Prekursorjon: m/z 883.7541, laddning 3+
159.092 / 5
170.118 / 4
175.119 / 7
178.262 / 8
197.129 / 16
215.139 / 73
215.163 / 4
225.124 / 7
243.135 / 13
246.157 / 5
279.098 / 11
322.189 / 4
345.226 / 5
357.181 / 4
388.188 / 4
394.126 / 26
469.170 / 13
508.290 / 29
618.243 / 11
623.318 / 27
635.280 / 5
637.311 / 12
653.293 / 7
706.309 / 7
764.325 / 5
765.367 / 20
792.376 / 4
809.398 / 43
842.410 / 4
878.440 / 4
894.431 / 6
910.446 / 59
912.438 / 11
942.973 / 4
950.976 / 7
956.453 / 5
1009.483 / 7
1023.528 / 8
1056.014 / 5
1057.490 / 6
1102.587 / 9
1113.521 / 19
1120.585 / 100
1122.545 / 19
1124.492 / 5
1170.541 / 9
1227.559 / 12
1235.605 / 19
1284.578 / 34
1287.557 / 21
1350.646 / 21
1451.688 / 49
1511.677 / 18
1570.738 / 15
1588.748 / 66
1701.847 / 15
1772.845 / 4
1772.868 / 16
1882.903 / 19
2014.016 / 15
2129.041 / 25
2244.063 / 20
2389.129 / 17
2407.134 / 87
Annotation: 159.09 immonium W, 175.12 y1, 215.14 a2, 225.12 b2-H2O, 243.14 b2, 246.16 y2, 279.10 int YD, 322.19 int ALH, 345.23 y3, 357.18 int DLQ, 388.19 b3-H2O, 394.13 int YDD, 469.17 int HTDD, 508.29 y4, 618.24 b5-H2O, 623.32 y5, 792.38 y6-NH3, 809.40 y6, 842.41 y14-H2O^2+, 910.45 y7, 950.98 y16^2+, 1023.53 y8, 1056.01 y18-H2O^2+, 1120.59 y9, 1122.55 y19^2+, 1235.61 y10, 1350.65 y11, 1451.69 y12, 1511.68 b13-H2O, 1570.74 y13-H2O, 1588.75 y13, 1701.85 y14, 1772.87 y15, 1882.90 y16-H2O, 2014.02 y17, 2129.04 y18, 2244.06 y19, 2389.13 y20-H2O, 2407.13 y20
Top candidate: EIYDDLQALHTDDPLTWDYVAR
Certainty: secure, 99%
Chemical formula: C119H173N29O40; Calculated monoisotopic mass: 2648.2395 Da; Share of listed intensity explained: 78%; Bonds covered: 20 of 21; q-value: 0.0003; Organism: Mus musculus; Measured neutral mass: 2648.240 Da; Order not fixed by the main ion series: E1-I2

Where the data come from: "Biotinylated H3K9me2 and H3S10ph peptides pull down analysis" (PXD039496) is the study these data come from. Organism(s): Mus musculus. Mouse spermatogonial stem cells were differentiated in vitro for 48 h by co-culture with testicular somatic cells, and lysates were used for pull-down with biotinylated histone H3 peptides. Unmodified H3, H3K9me2 and H3S10ph peptide baits (three replicates each) were compared to identify modification-specific binding proteins. Sample conditions: strain: EGFP-SSC cell line; material: spermatogonial stem cell lysate; treatment: H3S10ph peptide bait; time: 48 h differentiation co-culture; extract: biotin-streptavidin peptide pull-down, on-bead digest. The digest was prepared with trypsin. The instrument was Orbitrap Fusion Lumos. Fragment peaks have been charge-reduced to 1+ wherever their charge could be determined.